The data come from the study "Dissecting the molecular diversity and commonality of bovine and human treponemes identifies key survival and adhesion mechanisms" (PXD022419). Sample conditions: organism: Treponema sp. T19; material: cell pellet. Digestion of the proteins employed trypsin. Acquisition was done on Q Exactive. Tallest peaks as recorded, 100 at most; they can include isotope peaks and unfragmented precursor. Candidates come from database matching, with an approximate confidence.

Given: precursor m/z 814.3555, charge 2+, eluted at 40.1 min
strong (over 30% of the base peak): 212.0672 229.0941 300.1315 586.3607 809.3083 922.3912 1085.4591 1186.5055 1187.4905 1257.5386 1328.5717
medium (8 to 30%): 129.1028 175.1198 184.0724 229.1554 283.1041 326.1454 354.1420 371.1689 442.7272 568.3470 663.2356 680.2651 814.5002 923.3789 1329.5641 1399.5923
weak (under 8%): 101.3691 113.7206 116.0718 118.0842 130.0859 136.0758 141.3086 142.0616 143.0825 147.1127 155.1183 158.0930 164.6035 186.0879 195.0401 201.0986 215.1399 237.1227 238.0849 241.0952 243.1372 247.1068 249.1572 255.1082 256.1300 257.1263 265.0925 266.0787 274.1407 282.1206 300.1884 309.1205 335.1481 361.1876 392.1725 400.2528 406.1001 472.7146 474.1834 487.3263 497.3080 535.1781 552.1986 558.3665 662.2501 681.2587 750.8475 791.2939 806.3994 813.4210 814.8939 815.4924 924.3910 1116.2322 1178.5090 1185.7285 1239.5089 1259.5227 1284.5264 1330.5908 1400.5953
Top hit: NNAAATYLEQC(+57.02)GC(+57.02)R
Posterior probability: 99%
Modifications: carbamidomethylation on C11 and carbamidomethylation on C13
Calculated mass: 1626.6879 Da
Precursor error: +5.3 ppm
Matched intensity: 64%
Precursor neutral mass: 1626.696 Da
Order taken from the database: none
Explained peaks: immonium Y at 136.0758 | internal AA at 143.0825 | y1-NH3 at 158.0930 | y1 at 175.1198 | internal NA at 186.0879 | a2 at 201.0986 | b2-NH3 at 212.0672 | internal LE-CO at 215.1399 | b2 at 229.0941 | internal LE at 243.1372 | internal NAA at 257.1263 | b3-H2O at 282.1206 | b3-NH3 at 283.1041 | b3 at 300.1315 | y2 at 335.1481 | b4-NH3 at 354.1420 | b4 at 371.1689 | y3 at 392.1725 | y4-NH3 at 535.1781 | y4 at 552.1986 | y5-NH3 at 663.2356 | y5 at 680.2651 | y6-H2O at 791.2939 | y6 at 809.3083 | y7 at 922.3912 | y8 at 1085.4591 | y9 at 1186.5055 | y10 at 1257.5386 | y11 at 1328.5717 | y11+i at 1329.5641